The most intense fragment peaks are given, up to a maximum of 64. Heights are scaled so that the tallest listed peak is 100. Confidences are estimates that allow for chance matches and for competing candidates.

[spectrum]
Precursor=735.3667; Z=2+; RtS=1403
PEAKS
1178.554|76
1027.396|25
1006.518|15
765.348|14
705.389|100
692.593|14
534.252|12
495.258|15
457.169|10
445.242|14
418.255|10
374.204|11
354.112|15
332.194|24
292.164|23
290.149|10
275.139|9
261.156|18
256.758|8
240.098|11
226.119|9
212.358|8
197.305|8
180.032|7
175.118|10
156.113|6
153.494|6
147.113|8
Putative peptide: YKDGDSVPLYANK
Reliability: 99%
Monoisotopic mass: 1468.7198 Da; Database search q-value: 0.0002; Neutral mass: 1468.719 Da; Order taken from the database: Y1-K2, D3-G4, D5-V7, P8-L9
Interpreted peaks: 147.113 -> y1, 261.156 -> y2, 332.194 -> y3, 495.258 -> y4, 705.389 -> y6, 1006.518 -> y9, 1178.554 -> y11, 292.164 -> b2, 765.348 -> b7, 275.139 -> b2-NH3, 445.242 -> internal-PLYA

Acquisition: The sample comes from Arabidopsis thaliana. Protease used: trypsin.